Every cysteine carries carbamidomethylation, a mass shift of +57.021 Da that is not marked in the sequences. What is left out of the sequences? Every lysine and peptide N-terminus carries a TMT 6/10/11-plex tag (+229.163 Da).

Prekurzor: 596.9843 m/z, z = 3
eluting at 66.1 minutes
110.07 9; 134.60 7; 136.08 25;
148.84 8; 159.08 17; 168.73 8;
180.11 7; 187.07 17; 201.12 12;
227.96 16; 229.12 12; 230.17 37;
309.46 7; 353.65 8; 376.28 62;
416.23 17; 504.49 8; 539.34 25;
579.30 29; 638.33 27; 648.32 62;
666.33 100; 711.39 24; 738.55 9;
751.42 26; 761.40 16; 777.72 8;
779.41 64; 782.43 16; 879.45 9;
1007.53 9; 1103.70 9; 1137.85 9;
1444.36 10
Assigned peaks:
- y_1 +K, 376.28
- y_2 +Y, 539.34
- y_4 +DG, 711.39
- y_5 +A, 782.43
- b_2 +GE, 416.23
- b_3 +Y, 579.30
- b_4 +S, 666.33
- b_5 +L, 779.41
- b_7 +ID, 1007.53
- y_6-H2O, 879.45
- b_4-H2O, 648.32
- b_5-H2O, 761.40
- a_4, 638.33
- a_5, 751.42
- int DA-CO, 159.08
- int DA, 187.07
- int SL, 201.12
- int ID, 229.12
- imm. Y, 136.08
- whole tag, 230.17
Peptide candidates:
#1 GEYSLIDADGYK - 99%
Elemental formula: C75[13C]8H127N15[15N]2O26
Calculated monoisotopic mass: 1787.9347 Da
Precursor mass error: -2.0 ppm
Cleavages seen: 8 of 11

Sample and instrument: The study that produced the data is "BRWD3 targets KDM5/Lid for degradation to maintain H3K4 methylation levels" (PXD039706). Sampled organism(s): Drosophila melanogaster. 18-24 h embryos lysed in NP40 buffer; anti-HA magnetic bead IP; methanol/chloroform precipitation, trypsin digestion, TMT10plex labelling, pooled; MudPIT (C18/SCX) nanoLC-MS/MS with data-dependent HCD on Orbitrap. Conditions of this sample: material: embryos; time: 18-24 h after egg laying; extract: anti-HA immunoprecipitation; mixed conditions: BRWD3-HA IP and Oregon-R control IP, 3 replicates each. Proteolysis was carried out with trypsin. MS/MS on Orbitrap Fusion, fragmentation by HCD.